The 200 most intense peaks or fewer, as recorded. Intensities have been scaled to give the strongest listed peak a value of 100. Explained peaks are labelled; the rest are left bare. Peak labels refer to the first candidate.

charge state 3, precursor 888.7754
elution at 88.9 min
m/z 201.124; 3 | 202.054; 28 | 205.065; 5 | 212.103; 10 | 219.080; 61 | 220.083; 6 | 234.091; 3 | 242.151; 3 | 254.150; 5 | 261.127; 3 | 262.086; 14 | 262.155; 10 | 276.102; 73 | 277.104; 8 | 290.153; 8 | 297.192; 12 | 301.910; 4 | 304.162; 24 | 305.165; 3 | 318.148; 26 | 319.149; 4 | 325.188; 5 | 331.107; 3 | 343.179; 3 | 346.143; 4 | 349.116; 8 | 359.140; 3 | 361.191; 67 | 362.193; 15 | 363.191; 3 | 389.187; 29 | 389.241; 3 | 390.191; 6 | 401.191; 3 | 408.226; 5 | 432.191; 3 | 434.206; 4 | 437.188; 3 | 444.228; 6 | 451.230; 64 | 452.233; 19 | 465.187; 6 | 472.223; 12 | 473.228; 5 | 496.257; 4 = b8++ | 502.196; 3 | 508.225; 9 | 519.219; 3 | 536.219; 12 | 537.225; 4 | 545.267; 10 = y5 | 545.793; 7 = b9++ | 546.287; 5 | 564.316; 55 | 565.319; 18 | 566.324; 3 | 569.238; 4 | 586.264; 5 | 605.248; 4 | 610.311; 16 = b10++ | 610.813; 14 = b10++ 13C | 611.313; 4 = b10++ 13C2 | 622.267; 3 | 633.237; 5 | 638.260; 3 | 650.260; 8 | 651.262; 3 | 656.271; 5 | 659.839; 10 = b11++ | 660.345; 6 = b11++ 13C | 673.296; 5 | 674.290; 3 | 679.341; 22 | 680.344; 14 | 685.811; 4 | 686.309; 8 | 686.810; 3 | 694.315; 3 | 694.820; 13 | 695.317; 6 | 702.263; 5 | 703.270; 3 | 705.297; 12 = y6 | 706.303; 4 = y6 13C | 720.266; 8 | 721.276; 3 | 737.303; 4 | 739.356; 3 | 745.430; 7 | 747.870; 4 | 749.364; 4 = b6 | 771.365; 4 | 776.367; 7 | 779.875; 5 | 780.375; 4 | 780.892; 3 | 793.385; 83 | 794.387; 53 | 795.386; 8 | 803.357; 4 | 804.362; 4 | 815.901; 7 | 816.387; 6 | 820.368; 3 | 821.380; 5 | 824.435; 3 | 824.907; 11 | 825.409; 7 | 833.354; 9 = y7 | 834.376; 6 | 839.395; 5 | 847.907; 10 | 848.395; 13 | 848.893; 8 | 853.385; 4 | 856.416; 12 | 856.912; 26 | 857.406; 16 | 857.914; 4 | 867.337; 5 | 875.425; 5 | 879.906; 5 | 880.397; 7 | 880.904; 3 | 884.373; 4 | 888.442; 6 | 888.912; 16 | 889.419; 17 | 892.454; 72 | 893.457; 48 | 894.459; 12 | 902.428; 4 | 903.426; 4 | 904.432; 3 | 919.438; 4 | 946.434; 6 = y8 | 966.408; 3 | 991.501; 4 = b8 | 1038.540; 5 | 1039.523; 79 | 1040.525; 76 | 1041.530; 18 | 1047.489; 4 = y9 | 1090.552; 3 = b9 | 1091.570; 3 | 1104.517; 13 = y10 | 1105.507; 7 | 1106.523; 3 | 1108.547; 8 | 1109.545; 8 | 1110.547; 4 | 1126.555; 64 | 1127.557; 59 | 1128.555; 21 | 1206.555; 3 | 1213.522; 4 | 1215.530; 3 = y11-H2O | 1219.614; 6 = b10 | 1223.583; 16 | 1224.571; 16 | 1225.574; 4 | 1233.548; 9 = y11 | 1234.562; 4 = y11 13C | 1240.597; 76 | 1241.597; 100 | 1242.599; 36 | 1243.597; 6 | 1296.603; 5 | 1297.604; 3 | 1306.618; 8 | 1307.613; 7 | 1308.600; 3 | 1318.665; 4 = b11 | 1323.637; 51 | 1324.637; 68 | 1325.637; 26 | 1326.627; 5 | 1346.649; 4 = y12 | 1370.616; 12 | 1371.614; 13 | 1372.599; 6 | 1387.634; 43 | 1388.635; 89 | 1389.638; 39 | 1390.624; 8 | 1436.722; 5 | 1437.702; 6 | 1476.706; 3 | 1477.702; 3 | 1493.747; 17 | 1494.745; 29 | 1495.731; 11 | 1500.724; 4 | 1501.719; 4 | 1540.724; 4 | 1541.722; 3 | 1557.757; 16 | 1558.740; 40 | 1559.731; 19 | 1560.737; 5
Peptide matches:
1) TM[Oxidation]HHLLLEVEVIEGTLQC[Carbamidomethyl]PESGR - strong
Mods: oxidation on M2 and carbamidomethylation on C18
Chemical formula: C113H186N32O38S2
Theoretical neutral mass: 2663.3047 Da
Precursor error: -0.1 ppm
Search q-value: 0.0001
Species: Homo sapiens
Neutral mass: 2663.304 Da
Residues the ladder does not order: T1-L6, L7-E8, P19-R23

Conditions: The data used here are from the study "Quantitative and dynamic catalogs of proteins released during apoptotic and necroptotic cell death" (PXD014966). The sample was taken from Homo sapiens. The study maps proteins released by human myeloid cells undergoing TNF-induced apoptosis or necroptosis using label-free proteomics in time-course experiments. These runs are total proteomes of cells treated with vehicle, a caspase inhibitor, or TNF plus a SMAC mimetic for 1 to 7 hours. Recorded for this sample: time: 7 h; method: label-free. The proteins had been digested by trypsin. The peptide ions were fragmented by HCD.